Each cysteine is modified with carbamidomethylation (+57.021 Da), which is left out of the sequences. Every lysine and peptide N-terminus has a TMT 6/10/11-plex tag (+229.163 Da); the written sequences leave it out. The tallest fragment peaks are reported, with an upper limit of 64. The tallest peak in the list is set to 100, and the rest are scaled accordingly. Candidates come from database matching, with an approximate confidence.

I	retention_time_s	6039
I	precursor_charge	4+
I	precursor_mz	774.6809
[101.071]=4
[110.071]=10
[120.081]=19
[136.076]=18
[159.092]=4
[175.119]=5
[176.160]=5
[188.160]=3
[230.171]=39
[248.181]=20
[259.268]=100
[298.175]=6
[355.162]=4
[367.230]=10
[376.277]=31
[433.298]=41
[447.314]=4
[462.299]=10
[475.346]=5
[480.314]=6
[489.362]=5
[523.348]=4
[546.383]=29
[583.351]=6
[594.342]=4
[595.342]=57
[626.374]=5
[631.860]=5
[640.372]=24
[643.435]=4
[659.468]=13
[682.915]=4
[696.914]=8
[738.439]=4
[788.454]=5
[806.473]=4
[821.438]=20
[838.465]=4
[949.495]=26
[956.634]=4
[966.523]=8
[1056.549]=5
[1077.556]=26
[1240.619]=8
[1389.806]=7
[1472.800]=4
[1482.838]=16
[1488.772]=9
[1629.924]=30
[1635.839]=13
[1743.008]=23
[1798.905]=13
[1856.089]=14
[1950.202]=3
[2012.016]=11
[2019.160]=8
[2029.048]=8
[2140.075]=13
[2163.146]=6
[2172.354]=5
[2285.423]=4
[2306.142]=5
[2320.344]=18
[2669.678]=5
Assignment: none found

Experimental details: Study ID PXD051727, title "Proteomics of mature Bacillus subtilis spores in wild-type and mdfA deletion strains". The sample originates from Bacillus subtilis PY79. The sample: strain: PY79; material: mature spores; extract: high pH reversed-phase peptide fraction; fraction: 6. Enzyme: trypsin. The peptides were measured on Orbitrap Fusion.